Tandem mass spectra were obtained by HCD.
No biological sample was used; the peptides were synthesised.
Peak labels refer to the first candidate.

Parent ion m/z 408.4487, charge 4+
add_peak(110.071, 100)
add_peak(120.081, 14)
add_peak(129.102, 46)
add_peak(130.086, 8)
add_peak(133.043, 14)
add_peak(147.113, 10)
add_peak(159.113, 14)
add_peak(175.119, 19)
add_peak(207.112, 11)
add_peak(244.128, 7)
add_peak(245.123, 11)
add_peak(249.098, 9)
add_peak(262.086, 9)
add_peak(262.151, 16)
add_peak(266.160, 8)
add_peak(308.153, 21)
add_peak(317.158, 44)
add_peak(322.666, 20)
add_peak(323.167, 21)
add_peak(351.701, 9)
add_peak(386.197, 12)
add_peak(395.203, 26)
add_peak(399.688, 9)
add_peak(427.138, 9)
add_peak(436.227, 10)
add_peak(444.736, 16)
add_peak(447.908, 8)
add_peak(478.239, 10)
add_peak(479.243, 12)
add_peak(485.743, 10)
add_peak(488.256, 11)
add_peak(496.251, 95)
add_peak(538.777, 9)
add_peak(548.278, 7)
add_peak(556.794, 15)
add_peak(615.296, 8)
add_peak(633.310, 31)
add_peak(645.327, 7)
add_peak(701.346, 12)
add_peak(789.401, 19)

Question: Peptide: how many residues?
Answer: Length: 14 residues.

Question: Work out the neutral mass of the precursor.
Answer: The m/z less the proton mass (1.00728), all multiplied by 4, is 1629.766 Da.

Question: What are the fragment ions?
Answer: 175.119 is y1 +R, 262.151 is y2 +S, 496.251 is y4 +SF, 633.310 is y5 +H, 317.158 is y5^2, 789.401 is y7 +GV, 395.203 is y7^2, 444.736 is y8^2 +V, 488.256 is y9^2 +S, 538.777 is y10^2 +T, 447.908 is y12^3 +HK, 427.138 is b3 +C[Carbamidomethyl]EH, 245.123 is y2-NH3, 478.239 is y4-H2O, 615.296 is y5-H2O, 308.153 is y5-H2O^2, 386.197 is y7-H2O^2, 436.227 is y8-NH3^2, 133.043 is a1, 262.086 is a2, 244.128 is internal-SVG, 266.160 is internal-HK, 110.071 is immonium H, 120.081 is immonium F

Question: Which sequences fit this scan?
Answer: C[Carbamidomethyl]EHKTSVGVHSFSR
ID confidence: high

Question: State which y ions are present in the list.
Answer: y1, y2, y4, y5, y7, y8, y9, y10 and y12.